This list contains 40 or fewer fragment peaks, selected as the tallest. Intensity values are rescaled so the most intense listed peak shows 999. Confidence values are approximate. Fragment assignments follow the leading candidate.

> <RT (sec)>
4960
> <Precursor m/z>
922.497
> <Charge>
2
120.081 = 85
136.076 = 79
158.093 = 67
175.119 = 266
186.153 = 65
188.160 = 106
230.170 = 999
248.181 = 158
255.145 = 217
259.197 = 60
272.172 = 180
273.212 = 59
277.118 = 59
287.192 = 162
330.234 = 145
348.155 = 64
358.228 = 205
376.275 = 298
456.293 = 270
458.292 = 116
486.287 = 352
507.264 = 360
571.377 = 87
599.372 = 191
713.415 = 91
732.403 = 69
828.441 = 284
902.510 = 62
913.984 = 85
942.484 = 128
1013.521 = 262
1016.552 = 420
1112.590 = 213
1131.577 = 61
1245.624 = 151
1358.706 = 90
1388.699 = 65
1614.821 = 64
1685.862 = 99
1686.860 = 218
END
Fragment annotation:
y1 +R 175.119
y2 +P 272.172
y4 +AL 456.293
y6 +FE 732.403
y8 +AV 902.510
y9 +N 1016.552
y10 +D 1131.577
y11 +N 1245.624
y12 +I 1358.706
b1 +[TMT6plex]-G 287.192
b2 +A 358.228
b3 +Q 486.287
b4 +I 599.372
b5 +N 713.415
b6 +D 828.441
b7 +N 942.484
b8 +A 1013.521
b9 +V 1112.590
b11 +FE 1388.699
y1-17 158.093
y2-17 255.145
a1 259.197
a2 330.234
a3 458.292
a4 571.377
p-17(2+) 913.984
internal-FE 277.118
internal-FEA 348.155
Imm-F 120.081
whole tag 230.170
Top candidate: [TMT6plex]-GAQINDNAVFEALPR
Probability correct: 99%
Close rivals: none
Modifications: a TMT 6/10/11-plex tag on the N-terminus | Monoisotopic mass: 1842.9791 Da | Intensity explained: 79% | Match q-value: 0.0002

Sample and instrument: Sample from Drosophila melanogaster. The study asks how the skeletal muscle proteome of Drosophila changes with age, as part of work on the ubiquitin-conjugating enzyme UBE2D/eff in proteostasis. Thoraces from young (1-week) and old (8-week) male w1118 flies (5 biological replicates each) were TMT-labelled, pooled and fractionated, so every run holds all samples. Recorded for this sample: run type: fraction series; strain: w1118; material: thorax (skeletal muscle), male; mixed conditions: age 1 week and 8 weeks; fraction: 14. Proteolytic enzyme: trypsin. Tandem mass spectra were obtained on Orbitrap Fusion by means of HCD fragmentation.